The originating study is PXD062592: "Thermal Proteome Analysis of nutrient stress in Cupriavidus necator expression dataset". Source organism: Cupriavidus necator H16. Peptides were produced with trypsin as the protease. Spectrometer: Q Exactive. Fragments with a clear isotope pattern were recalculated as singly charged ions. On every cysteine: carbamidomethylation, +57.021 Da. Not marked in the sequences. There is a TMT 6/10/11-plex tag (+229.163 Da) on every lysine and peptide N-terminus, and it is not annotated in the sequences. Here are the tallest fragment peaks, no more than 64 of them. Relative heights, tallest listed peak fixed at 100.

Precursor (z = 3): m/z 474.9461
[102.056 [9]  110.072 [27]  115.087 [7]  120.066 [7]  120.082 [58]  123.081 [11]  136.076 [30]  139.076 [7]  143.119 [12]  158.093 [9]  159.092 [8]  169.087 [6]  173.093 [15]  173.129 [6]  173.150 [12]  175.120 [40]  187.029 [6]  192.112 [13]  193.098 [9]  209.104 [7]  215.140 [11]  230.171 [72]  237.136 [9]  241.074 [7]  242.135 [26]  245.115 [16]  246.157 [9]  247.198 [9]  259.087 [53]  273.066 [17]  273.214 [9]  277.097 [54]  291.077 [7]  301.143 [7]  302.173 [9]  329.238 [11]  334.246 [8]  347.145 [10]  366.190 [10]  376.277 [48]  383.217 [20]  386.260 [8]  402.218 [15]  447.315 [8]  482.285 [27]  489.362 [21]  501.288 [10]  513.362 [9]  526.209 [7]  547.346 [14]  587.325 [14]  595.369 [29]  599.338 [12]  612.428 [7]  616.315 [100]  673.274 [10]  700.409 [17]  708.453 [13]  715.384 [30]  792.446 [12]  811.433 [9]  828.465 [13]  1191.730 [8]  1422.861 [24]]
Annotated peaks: 175.120 y1 | 246.157 y2 | 383.217 y3 | 192.112 y3 2+ | 482.285 y4 | 595.369 y5 | 708.453 y6 | 402.218 b2 | 501.288 b3 | 616.315 b4 | 715.384 b5 | 828.465 b6 | 158.093 y1-NH3 | 366.190 y3-NH3 | 110.072 immonium H | 230.171 intact tag
Proposed sequence: GDVDVLLVHAR 99%
PTMs: only the fixed ones
Chemical formula: C60[13C]4H108N17[15N]O18
Precursor error: -2.0 ppm
Cleavages seen: 9 of 10
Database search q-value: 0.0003
Species: Cupriavidus necator
Stretches of unproven order: G1-D2